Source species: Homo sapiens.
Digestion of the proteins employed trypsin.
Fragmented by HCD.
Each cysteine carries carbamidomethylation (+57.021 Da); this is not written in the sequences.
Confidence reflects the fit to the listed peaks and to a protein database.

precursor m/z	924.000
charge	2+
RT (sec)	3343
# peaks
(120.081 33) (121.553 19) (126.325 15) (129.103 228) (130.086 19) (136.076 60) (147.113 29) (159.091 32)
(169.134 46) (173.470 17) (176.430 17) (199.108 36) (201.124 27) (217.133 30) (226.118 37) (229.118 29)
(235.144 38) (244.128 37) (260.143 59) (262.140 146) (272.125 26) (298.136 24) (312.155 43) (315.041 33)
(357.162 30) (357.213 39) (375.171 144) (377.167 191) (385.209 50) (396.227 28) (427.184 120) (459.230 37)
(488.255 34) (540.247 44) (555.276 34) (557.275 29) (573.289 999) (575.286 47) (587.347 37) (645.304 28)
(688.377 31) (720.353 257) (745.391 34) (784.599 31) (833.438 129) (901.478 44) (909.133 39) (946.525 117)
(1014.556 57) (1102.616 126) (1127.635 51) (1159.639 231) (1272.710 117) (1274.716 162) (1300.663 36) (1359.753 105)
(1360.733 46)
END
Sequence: MKDLSLGGVLLFPVDDK [0.99]
Modifications: none
Molecular formula: C84H139N19O25S
Calculated monoisotopic mass: 1845.9910 Da
Matched intensity: 81%
Backbone bonds with an ion: 13 of 16
Neutral mass: 1845.985 Da
Order not fixed by the main ion series: M1-K2, G8-V9, P13-V14
Fragment matches:
mz,ion
147.113,y1
262.140,y2
377.167,y3
573.289,y5
720.353,y6
833.438,y7
946.525,y8
1102.616,y10
1159.639,y11
1272.710,y12
1359.753,y13
260.143,b2
375.171,b3
488.255,b4
575.286,b5
688.377,b6
745.391,b7
901.478,b9
1014.556,b10
1274.716,b12
129.103,y1-H2O
130.086,y1-NH3
244.128,y2-H2O
555.276,y5-H2O
357.162,b3-H2O
557.275,b5-H2O
201.124,internal LS
229.118,internal DL
312.155,internal PVD
357.213,internal KDL
427.184,internal PVDD
120.081,imm(F)